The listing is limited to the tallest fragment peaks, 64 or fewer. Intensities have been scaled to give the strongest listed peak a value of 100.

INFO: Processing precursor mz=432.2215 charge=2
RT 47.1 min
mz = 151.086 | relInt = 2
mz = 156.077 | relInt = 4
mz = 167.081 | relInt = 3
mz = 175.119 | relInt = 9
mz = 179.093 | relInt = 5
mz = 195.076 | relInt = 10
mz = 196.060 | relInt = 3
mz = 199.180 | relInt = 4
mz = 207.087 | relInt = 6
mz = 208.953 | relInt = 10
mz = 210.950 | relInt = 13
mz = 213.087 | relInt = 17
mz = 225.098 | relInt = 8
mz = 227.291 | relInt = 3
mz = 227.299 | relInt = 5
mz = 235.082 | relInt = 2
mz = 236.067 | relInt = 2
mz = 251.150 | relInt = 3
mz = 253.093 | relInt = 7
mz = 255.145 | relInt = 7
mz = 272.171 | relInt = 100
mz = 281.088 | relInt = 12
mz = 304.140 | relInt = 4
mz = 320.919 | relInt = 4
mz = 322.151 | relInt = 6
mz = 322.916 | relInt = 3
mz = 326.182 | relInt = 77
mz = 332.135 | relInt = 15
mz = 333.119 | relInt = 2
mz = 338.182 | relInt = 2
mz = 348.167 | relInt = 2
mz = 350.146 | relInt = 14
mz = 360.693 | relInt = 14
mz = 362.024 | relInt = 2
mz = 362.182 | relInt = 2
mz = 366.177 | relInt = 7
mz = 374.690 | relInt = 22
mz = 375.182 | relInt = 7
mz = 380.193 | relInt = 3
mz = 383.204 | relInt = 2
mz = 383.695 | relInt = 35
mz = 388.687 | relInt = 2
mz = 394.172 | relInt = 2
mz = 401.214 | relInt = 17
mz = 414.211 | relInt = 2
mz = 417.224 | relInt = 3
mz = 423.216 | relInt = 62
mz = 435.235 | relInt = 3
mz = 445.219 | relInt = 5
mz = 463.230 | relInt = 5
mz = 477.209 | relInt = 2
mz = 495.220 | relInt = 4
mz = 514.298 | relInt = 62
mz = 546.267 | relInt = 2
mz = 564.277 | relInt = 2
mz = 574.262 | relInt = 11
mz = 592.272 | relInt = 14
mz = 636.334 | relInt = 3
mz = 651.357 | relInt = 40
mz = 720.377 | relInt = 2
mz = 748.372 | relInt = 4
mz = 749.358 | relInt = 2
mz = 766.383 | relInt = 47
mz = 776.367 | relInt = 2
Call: PDHLEPR (near certain, 99%)
Chemical formula: C37H58N12O12
Calculated monoisotopic mass: 862.4297 Da
Error: -1.5 ppm
Share of listed intensity explained: 83%
Cleavages seen: 6 of 6
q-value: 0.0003
Protein: Collagen alpha-1(VI) chain (COL6A1, P12109)
Location: 193-199
Ions assigned: 175.119 y1, 195.076 b2-18, 213.087 b2, 225.098 int. DH-28, 251.150 int. HL, 253.093 int. DH, 255.145 y2-17, 272.171 y2, 322.151 a3, 326.182 y5^2, 332.135 b3-18, 350.146 b3, 362.182 int. HLE-18, 366.177 int. DHL, 374.690 y6-18^2, 375.182 y6-17^2, 380.193 int. HLE, 383.204 y3-18, 383.695 y6^2, 401.214 y3, 423.216 prec-18^2, 435.235 a4, 445.219 b4-18, 463.230 b4, 495.220 int. DHLE, 514.298 y4, 564.277 a5, 574.262 b5-18, 592.272 b5, 651.357 y5, 748.372 y6-18, 749.358 y6-17, 766.383 y6

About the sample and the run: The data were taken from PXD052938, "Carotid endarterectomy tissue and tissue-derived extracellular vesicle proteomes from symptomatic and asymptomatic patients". Organism: Homo sapiens. Carotid endarterectomy specimens from symptomatic and asymptomatic patients were dissected into the maximally diseased plaque zone and adjacent marginal zones. Extracellular vesicles were isolated from each region and profiled by label-free proteomics alongside a subset of intact tissues. The aim is to see how the plaque vesicle proteome differs by symptom status and tissue region. Tissue was pulverised and extracted in RIPA buffer. EVs were isolated by collagenase digestion, size exclusion chromatography and density gradient ultracentrifugation. Digestion used the PreOmics iST kit (Lys-C/trypsin). Label-free LC-MS/MS was run on an Orbitrap Exploris 480. Proteins were cut into peptides with trypsin. The peptide ions were fragmented by HCD; the mass spectrometer was Orbitrap Exploris 480.